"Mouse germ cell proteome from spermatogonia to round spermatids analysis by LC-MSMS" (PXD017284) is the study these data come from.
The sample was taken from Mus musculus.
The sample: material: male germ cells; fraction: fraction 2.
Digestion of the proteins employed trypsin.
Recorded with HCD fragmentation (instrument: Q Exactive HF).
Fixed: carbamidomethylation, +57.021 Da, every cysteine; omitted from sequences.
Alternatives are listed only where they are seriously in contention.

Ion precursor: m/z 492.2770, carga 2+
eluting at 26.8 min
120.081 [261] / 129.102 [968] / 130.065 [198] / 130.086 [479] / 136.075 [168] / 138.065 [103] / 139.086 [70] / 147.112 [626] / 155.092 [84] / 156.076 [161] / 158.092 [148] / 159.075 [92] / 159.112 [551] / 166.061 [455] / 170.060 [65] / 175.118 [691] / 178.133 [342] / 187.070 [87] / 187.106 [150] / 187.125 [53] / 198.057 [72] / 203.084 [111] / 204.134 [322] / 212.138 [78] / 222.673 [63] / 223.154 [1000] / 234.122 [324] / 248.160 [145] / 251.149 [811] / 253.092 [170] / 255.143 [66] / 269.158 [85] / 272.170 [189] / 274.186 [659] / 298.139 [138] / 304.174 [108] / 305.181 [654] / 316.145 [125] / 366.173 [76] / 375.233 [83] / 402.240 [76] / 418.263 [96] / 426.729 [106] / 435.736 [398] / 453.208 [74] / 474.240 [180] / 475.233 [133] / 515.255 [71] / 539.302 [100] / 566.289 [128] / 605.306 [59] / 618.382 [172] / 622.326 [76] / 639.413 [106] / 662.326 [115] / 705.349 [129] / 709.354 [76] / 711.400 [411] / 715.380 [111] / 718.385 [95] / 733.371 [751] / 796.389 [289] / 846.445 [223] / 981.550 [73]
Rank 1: LHN[+0.9840]SLIGTK
Certainty: 99%
Molecular formula: C43H74N12O14
Calculated mass: 982.5447 Da
Precursor mass error: -5.4 ppm
Matched intensity: 39%
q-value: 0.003
From protein: Vigilin (Hdlbp, Q8VDJ3)
Location: 664-672
Taxon: Mus musculus
Observed mass: 982.539 Da
Order not shown by the fragments: none
What each peak is:
120.081 [261] = ? / 129.102 [968] = y1-H2O / 130.065 [198] = ? / 130.086 [479] = y1-NH3 / 136.075 [168] = ? / 138.065 [103] = ? / 139.086 [70] = ? / 147.112 [626] = y1 / 155.092 [84] = ? / 156.076 [161] = ? / 158.092 [148] = ? / 159.075 [92] = ? / 159.112 [551] = ? / 166.061 [455] = ? / 170.060 [65] = ? / 175.118 [691] = ? / 178.133 [342] = ? / 187.070 [87] = ? / 187.106 [150] = ? / 187.125 [53] = ? / 198.057 [72] = ? / 203.084 [111] = ? / 204.134 [322] = ? / 212.138 [78] = ? / 222.673 [63] = ? / 223.154 [1000] = a2 / 234.122 [324] = ? / 248.160 [145] = y2 / 251.149 [811] = b2 / 253.092 [170] = ? / 255.143 [66] = ? / 269.158 [85] = ? / 272.170 [189] = ? / 274.186 [659] = ? / 298.139 [138] = ? / 304.174 [108] = ? / 305.181 [654] = y3 / 316.145 [125] = ? / 366.173 [76] = b3 / 375.233 [83] = ? / 402.240 [76] = ? / 418.263 [96] = y4 / 426.729 [106] = y8-H2O^2 / 435.736 [398] = y8^2 / 453.208 [74] = b4 / 474.240 [180] = ? / 475.233 [133] = ? / 515.255 [71] = ? / 539.302 [100] = ? / 566.289 [128] = b5 / 605.306 [59] = ? / 618.382 [172] = y6 / 622.326 [76] = ? / 639.413 [106] = ? / 662.326 [115] = ? / 705.349 [129] = ? / 709.354 [76] = ? / 711.400 [411] = ? / 715.380 [111] = ? / 718.385 [95] = b7-H2O / 733.371 [751] = ? / 796.389 [289] = ? / 846.445 [223] = ? / 981.550 [73] = ?